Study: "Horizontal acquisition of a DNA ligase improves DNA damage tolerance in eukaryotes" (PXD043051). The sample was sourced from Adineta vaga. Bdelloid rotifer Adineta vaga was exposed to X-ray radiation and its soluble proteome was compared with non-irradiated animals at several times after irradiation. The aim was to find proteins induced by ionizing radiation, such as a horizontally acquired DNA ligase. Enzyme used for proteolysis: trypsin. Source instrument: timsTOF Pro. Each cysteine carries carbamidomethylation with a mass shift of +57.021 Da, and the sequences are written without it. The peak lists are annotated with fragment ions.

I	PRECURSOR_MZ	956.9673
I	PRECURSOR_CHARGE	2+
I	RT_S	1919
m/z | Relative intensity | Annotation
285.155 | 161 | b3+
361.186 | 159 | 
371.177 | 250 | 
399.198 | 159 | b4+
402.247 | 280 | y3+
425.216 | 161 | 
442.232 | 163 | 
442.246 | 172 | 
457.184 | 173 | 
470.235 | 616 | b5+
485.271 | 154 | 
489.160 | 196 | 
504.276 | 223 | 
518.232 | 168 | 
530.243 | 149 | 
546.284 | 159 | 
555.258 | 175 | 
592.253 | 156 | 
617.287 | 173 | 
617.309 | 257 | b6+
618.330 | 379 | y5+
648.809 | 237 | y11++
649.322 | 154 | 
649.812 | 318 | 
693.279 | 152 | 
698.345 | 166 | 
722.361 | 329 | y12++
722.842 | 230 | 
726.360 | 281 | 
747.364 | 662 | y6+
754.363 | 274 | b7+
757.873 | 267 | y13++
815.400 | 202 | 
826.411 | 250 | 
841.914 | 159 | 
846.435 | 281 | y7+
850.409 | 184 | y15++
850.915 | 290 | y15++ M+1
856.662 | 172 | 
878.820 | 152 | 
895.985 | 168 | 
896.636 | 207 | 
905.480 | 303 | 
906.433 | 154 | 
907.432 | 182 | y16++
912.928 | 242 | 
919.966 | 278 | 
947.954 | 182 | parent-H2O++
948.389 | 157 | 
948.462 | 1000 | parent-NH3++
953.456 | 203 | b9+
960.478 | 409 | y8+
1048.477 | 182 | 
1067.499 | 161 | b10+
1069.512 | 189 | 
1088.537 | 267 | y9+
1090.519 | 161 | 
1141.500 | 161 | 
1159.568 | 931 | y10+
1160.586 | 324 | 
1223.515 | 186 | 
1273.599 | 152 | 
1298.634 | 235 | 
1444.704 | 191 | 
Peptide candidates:
1. VNANAFHAQNVEESVQR (99%)
PTMs: none
Elemental formula: C80H125N27O28
Explained intensity: 49%
Bond coverage: 13 of 16
Residues the ladder does not order: E13-S14, V15-R17